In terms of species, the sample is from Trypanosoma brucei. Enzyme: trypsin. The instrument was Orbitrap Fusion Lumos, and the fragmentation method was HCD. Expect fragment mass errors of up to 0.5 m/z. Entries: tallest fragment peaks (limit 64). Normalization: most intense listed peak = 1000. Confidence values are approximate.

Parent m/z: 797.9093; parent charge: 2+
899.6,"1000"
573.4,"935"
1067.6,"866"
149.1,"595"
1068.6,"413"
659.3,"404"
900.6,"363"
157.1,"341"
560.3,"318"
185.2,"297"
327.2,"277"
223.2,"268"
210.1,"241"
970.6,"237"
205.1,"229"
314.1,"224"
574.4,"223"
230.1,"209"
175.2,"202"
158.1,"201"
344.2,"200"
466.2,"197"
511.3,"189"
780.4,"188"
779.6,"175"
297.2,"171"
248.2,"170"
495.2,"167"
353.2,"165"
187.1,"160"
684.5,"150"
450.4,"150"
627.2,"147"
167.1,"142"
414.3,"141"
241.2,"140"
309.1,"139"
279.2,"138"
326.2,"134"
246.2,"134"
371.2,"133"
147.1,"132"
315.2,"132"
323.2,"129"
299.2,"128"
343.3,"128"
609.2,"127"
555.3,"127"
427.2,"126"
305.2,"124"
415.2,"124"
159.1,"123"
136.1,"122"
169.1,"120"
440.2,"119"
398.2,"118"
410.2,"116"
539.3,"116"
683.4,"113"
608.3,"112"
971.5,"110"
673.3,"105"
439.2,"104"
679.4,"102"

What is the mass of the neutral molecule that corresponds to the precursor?
Subtract 1.00728 from the m/z and multiply the result by 2: 1593.804 Da.

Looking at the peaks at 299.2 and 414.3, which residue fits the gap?
With a residue mass of 115.0, aspartate (D) matches the gap of 115.1.

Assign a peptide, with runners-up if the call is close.
ALNDNPAPTQPDLTK
Confidence in the match: very strong
Other candidates: none in contention

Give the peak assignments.
899.6 [y8+], 573.4 [y5+], 1067.6 [y10+], 1068.6 [y10+ iso1], 900.6 [y8+ iso1], 157.1 [a2+], 185.2 [b2+], 970.6 [y9+], 574.4 [y5+ iso1], 511.3 [b5-NH3+], 248.2 [y2+], 450.4 [y8++], 167.1 [b2-H2O+], 414.3 [b4+], 147.1 [y1+], 299.2 [b3+], 343.3 [y3-H2O+], 683.4 [y6-H2O+], 608.3 [b6-NH3+], 971.5 [y9+ iso1], 679.4 [b7-NH3+]

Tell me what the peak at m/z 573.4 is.
At m/z 573.4: y5+, corresponding to the last 5 residues (PDLTK), charge 1+.

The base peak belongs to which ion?
That peak, m/z 899.6, is y8+: the last 8 residues (PTQPDLTK), charge 1+.